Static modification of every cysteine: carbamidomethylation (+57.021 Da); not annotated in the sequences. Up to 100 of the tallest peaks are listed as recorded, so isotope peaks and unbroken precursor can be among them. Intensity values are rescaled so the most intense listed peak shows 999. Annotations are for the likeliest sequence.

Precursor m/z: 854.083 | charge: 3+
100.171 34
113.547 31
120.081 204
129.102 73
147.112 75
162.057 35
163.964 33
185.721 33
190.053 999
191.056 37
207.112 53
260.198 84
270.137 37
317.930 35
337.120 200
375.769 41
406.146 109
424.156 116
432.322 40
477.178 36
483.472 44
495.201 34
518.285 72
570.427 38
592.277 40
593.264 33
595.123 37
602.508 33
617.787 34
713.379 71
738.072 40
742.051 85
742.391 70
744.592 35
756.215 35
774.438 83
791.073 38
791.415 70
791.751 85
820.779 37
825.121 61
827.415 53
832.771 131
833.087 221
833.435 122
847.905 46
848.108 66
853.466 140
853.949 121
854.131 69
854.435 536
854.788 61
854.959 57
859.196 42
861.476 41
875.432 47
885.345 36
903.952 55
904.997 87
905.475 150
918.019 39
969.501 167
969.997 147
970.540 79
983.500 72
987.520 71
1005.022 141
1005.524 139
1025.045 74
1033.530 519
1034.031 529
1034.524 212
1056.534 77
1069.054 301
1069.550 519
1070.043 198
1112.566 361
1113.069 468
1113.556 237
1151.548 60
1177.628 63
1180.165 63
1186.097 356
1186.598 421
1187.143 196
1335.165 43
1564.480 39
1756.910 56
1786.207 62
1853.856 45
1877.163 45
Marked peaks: imm F at 120.081, y_1-H2O at 129.102, y_1 at 147.112, a_1 at 162.057, b_1 at 190.053, b_1 isotope at 191.056, y_2 at 260.198, b_2 at 337.120, b_3-H2O at 406.146, b_3 at 424.156, b_4-H2O at 477.178, b_4 at 495.201, y_4 at 518.285, y_20+++ at 742.051, y_20+++ isotope at 742.391, y_21+++ at 791.073, y_14++ at 861.476, y_15++ at 904.997, y_16++ at 969.501, y_16++ isotope at 969.997, y_17++ at 1005.022, y_17++ isotope at 1005.524, y_18++ at 1033.530, y_18++ isotope at 1034.031, y_18++ 2nd isotope at 1034.524, y_19++ at 1069.054, y_19++ isotope at 1069.550, y_19++ 2nd isotope at 1070.043, y_20++ at 1112.566, y_20++ isotope at 1113.069, y_21++ at 1186.097, y_21++ isotope at 1186.598
Candidate peptides:
#1 [Acetyl]-M[Oxidation]FSAGAESLLHQAREIQDEELK [0.90]
Chemical formula: C109H174N30O39S | Calculated mass: 2559.2275 Da | Bond coverage: 11 of 21 | Source protein: AP-5 complex subunit zeta-1 (AP5Z1, O43299) | Location: 1-22 | Organism: Homo sapiens | Precursor neutral mass: 2559.227 Da

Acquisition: The sample was obtained from Homo sapiens. The protease here was trypsin. How were the ions fragmented? By HCD.